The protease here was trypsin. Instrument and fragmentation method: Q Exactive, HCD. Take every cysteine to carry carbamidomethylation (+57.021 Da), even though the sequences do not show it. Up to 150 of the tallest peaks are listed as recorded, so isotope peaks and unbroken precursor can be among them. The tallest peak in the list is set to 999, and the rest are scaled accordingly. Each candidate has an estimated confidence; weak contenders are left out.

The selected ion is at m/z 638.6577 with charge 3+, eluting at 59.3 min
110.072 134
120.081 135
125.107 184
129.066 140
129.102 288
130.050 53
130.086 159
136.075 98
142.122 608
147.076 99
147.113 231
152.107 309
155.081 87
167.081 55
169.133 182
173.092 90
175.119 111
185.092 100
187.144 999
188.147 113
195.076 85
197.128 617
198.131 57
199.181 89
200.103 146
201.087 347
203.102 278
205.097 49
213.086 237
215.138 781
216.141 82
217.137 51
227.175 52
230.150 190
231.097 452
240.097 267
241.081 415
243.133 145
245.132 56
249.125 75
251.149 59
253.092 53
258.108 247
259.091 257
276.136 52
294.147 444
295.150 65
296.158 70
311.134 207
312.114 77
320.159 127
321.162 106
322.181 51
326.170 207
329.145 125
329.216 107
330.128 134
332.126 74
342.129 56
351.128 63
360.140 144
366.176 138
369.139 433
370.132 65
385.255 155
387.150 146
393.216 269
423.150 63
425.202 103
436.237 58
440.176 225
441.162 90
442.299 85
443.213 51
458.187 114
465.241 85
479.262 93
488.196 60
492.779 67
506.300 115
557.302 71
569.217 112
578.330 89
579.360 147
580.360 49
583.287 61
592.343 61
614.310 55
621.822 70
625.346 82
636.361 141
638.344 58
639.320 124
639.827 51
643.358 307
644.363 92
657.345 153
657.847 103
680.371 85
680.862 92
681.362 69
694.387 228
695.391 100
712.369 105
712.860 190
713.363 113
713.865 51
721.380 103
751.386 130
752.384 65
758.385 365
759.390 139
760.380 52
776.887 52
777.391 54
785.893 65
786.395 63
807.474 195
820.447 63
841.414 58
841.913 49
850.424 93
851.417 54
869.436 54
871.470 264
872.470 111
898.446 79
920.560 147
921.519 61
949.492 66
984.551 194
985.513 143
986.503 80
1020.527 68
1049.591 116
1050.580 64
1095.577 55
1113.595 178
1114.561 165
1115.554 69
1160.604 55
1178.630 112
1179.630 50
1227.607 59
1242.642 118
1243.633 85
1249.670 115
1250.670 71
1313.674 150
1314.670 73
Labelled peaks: y1 +K = 147.113, y2 +M(+15.99) = 294.147, y3 +V = 393.216, y4 +L = 506.300, y5 +H = 643.358, y5(2+) = 322.181, y6 +D = 758.385, y7 +I = 871.470, y7(2+) = 436.237, y8 +L = 984.551, y8(2+) = 492.779, y9 +E = 1113.595, y9(2+) = 557.302, y10 +Q(+0.98) = 1242.642, y10(2+) = 621.822, y11 +A = 1313.674, y11(2+) = 657.345, y13(2+) +EQ = 785.893, b2 +LT = 215.138, y1-H2O = 129.102, y1-NH3 = 130.086, y2-CH4SO = 230.150, y2-H2O = 276.136, y3-CH4SO = 329.216, y4-CH4SO = 442.299, y5-CH4SO = 579.360, y6-CH4SO = 694.387, y7-CH4SO = 807.474, y8-CH4SO = 920.560, y9-CH4SO = 1049.591, y9-H2O = 1095.577, y11-CH4SO = 1249.670, y11-CH4SO(2+) = 625.346, y12-H2O(2+) = 712.369, y12-NH3(2+) = 712.860, y13-H2O(2+) = 776.887, y14-H2O(2+) = 841.414, b2-H2O = 197.128, b3-H2O = 326.170, a2 = 187.144, EQA-H2O internal = 311.134, EQA internal = 329.145, AQ(+0.98)E internal = 330.128, TEE-H2O internal = 342.129, TEE internal = 360.140, IDH internal = 366.176, EEQ-H2O internal = 369.139, EEQ internal = 387.150, AQ(+0.98)EL internal = 443.213, EEQA internal = 458.187, DHLV internal = 465.241, LIDH internal = 479.262, TEEQ internal = 488.196, imm H = 110.072, a2+i = 188.147, b2-H2O+i = 198.131, b2+i = 216.141, y2+i = 295.150, y5-CH4SO+i = 580.360, y5+i = 644.363, y11(2+)+i = 657.847, y6-CH4SO+i = 695.391, y12-NH3(2+)+i = 713.363, y12-NH3(2+)+2i = 713.865, y6+i = 759.390, y13-H2O(2+)+i = 777.391, y13(2+)+i = 786.395, y14-H2O(2+)+i = 841.913, y7+i = 872.470, y11-CH4SO+i = 1250.670, y11+i = 1314.670
Candidates:
1. LTEEQAQ(+0.98)ELIDHLVM(+15.99)K	0.99
Formula: C82H136N20O30S
Monoisotopic mass: 1912.9452 Da
Precursor mass error: +3.2 ppm
Explained intensity: 54%
Bonds covered: 13 of 15
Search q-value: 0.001
Neutral mass: 1912.951 Da
Order taken from the database: L1-T2, E4-Q5